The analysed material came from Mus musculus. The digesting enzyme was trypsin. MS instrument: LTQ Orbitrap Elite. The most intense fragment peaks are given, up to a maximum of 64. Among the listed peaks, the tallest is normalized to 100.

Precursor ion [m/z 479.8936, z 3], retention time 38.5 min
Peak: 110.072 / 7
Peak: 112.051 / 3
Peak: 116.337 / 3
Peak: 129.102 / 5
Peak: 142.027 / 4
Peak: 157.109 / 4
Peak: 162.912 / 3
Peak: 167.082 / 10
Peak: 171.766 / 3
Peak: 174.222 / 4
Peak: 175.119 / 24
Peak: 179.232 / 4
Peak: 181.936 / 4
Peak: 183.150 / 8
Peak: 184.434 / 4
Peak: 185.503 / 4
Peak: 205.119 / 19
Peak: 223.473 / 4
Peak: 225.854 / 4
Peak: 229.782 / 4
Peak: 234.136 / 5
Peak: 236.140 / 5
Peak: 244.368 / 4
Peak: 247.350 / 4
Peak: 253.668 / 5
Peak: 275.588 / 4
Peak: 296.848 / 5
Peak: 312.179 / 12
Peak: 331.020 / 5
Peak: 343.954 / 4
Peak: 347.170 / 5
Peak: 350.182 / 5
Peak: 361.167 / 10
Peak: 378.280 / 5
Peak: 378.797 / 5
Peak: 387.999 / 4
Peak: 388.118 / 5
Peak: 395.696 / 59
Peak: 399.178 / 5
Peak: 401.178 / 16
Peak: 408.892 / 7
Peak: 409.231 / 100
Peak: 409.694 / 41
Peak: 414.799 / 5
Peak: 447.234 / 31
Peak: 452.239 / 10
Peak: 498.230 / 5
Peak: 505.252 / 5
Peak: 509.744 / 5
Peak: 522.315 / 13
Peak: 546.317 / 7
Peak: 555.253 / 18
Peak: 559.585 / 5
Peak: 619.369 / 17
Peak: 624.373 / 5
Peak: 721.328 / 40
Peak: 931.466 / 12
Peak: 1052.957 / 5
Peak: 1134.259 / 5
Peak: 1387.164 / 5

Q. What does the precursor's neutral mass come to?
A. Subtract 1.00728 from the m/z and multiply the result by 3: 1436.659 Da.

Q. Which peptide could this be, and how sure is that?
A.
- DERPGPS[Phospho]PLPHR: near certain

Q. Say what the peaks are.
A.
409.231	y3+
409.694	b8-H3PO4++
721.328	b7-H3PO4+
447.234	precursor-H3PO4+++
175.119	y1+
205.119	y3++
555.253	b5+
619.369	y5+
401.178	b3+
522.315	y4+
931.466	b9-H3PO4+
312.179	y2+
361.167	b7-H3PO4++
110.072	H immonium
498.230	b4+
157.109	y1-H2O+

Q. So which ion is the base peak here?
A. Peak m/z 409.231 -> y3+: the last 3 residues (PHR), charge 1+.

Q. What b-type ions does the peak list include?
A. b3, b4 and b5.

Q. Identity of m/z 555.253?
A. At m/z 555.253: b5+, corresponding to the first 5 residues (DERPG), charge 1+.